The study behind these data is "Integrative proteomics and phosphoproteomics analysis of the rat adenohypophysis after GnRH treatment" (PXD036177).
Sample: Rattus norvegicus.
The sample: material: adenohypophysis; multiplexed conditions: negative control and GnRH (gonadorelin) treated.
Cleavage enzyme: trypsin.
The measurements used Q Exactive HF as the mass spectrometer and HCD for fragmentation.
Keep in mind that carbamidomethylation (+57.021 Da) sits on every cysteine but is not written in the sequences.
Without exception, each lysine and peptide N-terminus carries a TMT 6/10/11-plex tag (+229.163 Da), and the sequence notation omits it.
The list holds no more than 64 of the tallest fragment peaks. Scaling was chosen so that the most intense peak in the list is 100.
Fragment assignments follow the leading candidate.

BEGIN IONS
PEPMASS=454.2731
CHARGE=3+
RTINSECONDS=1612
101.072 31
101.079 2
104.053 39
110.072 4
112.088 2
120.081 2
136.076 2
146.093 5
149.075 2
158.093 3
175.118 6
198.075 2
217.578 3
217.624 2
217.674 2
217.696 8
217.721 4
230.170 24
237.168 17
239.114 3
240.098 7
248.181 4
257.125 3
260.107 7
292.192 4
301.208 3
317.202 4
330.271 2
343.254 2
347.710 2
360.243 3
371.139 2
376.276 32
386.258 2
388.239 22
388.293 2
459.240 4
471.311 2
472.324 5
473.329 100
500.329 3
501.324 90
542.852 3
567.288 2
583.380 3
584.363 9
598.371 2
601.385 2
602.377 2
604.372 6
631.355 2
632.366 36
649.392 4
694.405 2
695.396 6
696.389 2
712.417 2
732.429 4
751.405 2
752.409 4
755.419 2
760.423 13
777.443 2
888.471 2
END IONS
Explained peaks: 376.276 is y(1) +K; 473.329 is y(2) +P; 237.168 is y(2)^2; 601.385 is y(3) +Q; 317.202 is b(1) +S; 388.239 is b(2) +A; 501.324 is b(3) +L; 632.366 is b(4) +M; 760.423 is b(5) +Q; 583.380 is y(3)-H2O; 584.363 is y(3)-NH3; 712.417 is y(4)-NH3; 360.243 is a(2); 604.372 is a(4); 732.429 is a(5); 257.125 is QQ internal; 260.107 is MQ internal; 101.072 is imm. Q; 104.053 is imm. M; 230.170 is cleaved tag
Sequences that fit:
* SALMQQPK | high
Elemental formula: C54[13C]8H107N13[15N]2O16S; Monoisotopic mass: 1359.7950 Da; Mass error: +1.8 ppm; Intensity explained: 78%; Backbone bonds with an ion: 7 of 7; Measured neutral mass: 1359.797 Da; Residues whose order the peaks leave open: none